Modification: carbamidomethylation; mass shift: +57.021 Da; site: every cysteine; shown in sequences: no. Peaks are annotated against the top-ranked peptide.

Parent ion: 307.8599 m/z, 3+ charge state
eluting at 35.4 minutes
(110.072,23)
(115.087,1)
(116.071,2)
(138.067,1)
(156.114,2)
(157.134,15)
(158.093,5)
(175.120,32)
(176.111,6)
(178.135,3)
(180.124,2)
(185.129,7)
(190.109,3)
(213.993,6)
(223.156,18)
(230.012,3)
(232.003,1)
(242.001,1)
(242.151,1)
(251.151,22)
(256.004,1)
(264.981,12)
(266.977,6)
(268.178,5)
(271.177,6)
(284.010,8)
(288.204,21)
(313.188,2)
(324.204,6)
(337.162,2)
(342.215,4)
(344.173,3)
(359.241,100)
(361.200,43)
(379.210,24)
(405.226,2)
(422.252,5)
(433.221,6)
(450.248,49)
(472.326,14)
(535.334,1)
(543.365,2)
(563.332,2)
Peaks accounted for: immonium H (110.07); internal AL-CO (157.13); y1-NH3 (158.09); y1 (175.12); y3(2+) (180.12); internal AL (185.13); b3(2+) (190.11); a2 (223.16); internal IQ (242.15); b2 (251.15); y2-NH3 (271.18); y2 (288.20); internal IQA (313.19); y3-NH3 (342.22); y3 (359.24); b3-H2O (361.20); b3 (379.21); a4 (422.25); b4-NH3 (433.22); b4 (450.25); y4 (472.33); a5 (535.33); y5 (543.37); b5 (563.33)
Peptide: HIQALAIR
Probability: 99%
Alternatives: none
Monoisotopic mass: 920.5556 Da | Error: +2.5 ppm | Order not fixed by the main ion series: H1-I2

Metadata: Species: Homo sapiens. Cleavage enzyme: trypsin. Fragmentation by HCD.